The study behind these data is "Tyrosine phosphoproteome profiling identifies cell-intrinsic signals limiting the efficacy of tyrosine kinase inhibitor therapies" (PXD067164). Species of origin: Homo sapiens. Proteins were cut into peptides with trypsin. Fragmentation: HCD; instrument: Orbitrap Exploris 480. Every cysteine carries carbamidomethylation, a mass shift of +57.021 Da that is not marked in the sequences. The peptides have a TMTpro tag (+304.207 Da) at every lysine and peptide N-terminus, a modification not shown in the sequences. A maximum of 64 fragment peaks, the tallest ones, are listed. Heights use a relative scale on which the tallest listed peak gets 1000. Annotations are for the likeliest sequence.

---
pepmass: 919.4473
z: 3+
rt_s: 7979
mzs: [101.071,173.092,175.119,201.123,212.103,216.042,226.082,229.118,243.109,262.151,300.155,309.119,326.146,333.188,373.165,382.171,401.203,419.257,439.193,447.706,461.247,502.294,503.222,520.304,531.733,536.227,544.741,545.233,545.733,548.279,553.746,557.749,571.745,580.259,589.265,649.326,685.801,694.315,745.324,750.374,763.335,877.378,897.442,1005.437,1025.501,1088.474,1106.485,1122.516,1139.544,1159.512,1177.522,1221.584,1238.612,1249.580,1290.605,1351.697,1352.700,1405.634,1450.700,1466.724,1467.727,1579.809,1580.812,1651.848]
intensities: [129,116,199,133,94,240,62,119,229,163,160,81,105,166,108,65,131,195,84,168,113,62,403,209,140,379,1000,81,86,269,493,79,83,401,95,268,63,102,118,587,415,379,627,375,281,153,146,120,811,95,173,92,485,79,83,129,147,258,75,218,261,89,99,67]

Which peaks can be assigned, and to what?
1139.544 y10; 897.442 y8; 750.374 y7; 1238.612 y11; 763.335 b3; 877.378 b4; 1005.437 b5; 1025.501 y9; 548.279 y5; 649.326 y6; 1467.727 y13 13C; 1405.634 b9; 216.042 imm Y(ph); 243.109 int. NQ; 1466.724 y13; 520.304 b2; 175.119 y1; 419.257 b1; 1177.522 b7; 333.188 y3; 262.151 y2; 300.155 int. ALD; 1088.474 b6-H2O; 1352.700 y12 13C; 1106.485 b6; 201.123 int. LD-CO; 401.203 int. TALD; 101.071 imm Q; 1351.697 y12; 1122.516 y10-NH3; 229.118 int. LD; 745.324 b3-H2O; 173.092 int. TA; 461.247 y4; 1580.812 y14 13C; 1159.512 b7-H2O; 1221.584 y11-NH3; 1579.809 y14; 1290.605 b8; 502.294 b2-H2O

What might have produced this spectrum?
NTY[+79.9663]NQTALDIVNQFTTSQASR
Assignment confidence: firm

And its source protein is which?
Caskin-2 (CASKIN2, Q8WXE0), residues 251 to 271.

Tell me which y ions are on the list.
y1, y2, y3, y4, y5, y6, y7, y8, y9, y10, y11, y12, y13 and y14.

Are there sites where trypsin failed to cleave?
There are none.

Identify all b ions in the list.
b1, b2, b3, b4, b5, b6, b7, b8 and b9.